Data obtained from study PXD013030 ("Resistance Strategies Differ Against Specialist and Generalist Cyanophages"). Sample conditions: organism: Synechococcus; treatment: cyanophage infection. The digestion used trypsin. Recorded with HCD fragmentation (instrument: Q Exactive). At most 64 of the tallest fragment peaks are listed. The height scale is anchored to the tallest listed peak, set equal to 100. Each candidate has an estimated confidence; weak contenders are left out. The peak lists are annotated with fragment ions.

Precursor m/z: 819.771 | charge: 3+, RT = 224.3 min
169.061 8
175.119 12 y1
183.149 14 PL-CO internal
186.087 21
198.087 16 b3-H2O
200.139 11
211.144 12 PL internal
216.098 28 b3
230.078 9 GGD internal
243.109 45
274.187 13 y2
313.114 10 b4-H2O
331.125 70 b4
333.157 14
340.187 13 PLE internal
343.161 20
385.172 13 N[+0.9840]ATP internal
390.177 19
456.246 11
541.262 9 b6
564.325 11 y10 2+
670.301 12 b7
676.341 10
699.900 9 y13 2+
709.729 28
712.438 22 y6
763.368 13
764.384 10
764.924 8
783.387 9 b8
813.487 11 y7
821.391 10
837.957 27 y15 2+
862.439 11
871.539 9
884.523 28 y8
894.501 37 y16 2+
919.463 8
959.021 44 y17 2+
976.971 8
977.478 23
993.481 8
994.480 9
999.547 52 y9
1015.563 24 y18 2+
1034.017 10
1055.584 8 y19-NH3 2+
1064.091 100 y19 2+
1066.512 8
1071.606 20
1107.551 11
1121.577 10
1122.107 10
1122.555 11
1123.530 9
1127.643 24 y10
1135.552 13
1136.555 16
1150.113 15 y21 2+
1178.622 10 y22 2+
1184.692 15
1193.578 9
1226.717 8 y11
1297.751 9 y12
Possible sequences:
* TGGDPLELFETAVKN[+0.9840]ATPLVEVR	0.99
Modified residues: deamidation on N15
Molecular formula: C109H177N27O37
Theoretical neutral mass: 2456.2799 Da
Explained intensity: 60%
Bond coverage: 18 of 22
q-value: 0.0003
Neutral mass: 2456.291 Da
Order taken from the database: F9-E10, P18-E21